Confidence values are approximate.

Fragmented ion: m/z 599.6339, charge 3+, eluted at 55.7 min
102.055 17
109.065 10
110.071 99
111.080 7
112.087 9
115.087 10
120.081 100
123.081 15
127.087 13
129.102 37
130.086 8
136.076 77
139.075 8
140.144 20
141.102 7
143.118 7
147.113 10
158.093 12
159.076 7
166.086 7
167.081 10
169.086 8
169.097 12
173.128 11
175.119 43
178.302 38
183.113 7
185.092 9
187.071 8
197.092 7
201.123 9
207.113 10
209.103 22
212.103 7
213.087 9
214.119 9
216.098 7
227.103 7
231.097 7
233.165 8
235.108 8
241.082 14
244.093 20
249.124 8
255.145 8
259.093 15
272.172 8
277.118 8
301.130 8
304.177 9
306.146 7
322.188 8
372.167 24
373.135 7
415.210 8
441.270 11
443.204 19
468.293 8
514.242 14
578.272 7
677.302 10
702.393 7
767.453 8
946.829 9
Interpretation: VNEEEFIYAAYHAIK, 0.90
Modified residues: none | Formula: C84H121N19O25 | Calculated mass: 1795.8781 Da | Matched intensity: 45% | Bond coverage: 4 of 14 | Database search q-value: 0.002 | Residues the ladder does not order: V1-N2, E3-A9, A10-Y11, H12-I14
Interpreted peaks:
immonium E	102.055
immonium H	110.071
immonium F	120.081
y1-18	129.102
y1-17	130.086
immonium Y	136.076
y1	147.113
b2-17	197.092
b2	214.119
internal YAA	306.146
internal HAI	322.188
internal AYH	372.167
internal NEE	373.135
internal AAYH	443.204
y4	468.293
y6	702.393

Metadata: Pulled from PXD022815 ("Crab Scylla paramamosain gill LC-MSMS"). organism=Scylla paramamosain. Proteins were cut into peptides with trypsin. Fragment spectra were generated by HCD and measured on Orbitrap Fusion Lumos.